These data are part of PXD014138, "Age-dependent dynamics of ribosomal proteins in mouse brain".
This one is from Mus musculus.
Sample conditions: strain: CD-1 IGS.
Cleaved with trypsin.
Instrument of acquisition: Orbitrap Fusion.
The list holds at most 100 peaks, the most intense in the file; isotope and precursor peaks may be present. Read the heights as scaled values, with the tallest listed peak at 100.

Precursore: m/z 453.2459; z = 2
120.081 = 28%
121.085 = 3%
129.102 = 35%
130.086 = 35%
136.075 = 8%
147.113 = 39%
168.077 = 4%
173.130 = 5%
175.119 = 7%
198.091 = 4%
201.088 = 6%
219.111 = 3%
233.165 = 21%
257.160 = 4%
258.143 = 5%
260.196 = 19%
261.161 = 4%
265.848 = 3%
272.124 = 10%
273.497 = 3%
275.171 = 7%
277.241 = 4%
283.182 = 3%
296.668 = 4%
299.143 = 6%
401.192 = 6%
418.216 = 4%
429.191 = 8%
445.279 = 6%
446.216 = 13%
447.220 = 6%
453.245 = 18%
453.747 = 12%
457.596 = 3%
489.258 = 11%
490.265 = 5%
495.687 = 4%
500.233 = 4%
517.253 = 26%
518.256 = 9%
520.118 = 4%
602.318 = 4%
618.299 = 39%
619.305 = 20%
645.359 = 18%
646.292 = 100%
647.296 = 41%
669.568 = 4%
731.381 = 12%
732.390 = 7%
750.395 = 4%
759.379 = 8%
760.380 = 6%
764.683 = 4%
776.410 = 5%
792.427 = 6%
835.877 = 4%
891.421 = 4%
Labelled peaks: 147.113 y1 +K; 260.196 y2 +L; 299.143 b2 +[Formyl]-RN; 446.216 b3 +F; 517.253 b4 +A; 646.292 b5 +E; 759.379 b6 +L; 129.102 y1-H2O; 130.086 y1-NH3; 429.191 b3-NH3; 500.233 b4-NH3; 418.216 a3; 489.258 a4; 618.299 a5; 731.381 a6; 453.245 prec(2+); 201.088 internal-AE; 219.111 internal-FA; 120.081 imm F; 121.085 imm F isotope; 447.220 b3 isotope; 453.747 prec(2+) isotope; 490.265 a4 isotope; 518.256 b4 isotope; 619.305 a5 isotope; 647.296 b5 isotope; 732.390 a6 isotope; 760.380 b6 isotope
First choice: [Formyl]-RNFAELK 0.85
Monoisotopic mass: 904.4767 Da
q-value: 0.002
Protein: Large ribosomal subunit protein uL30 (Rpl7, P14148)
Location: 45-51
Observed mass: 904.477 Da
Residues whose order the peaks leave open: R1-N2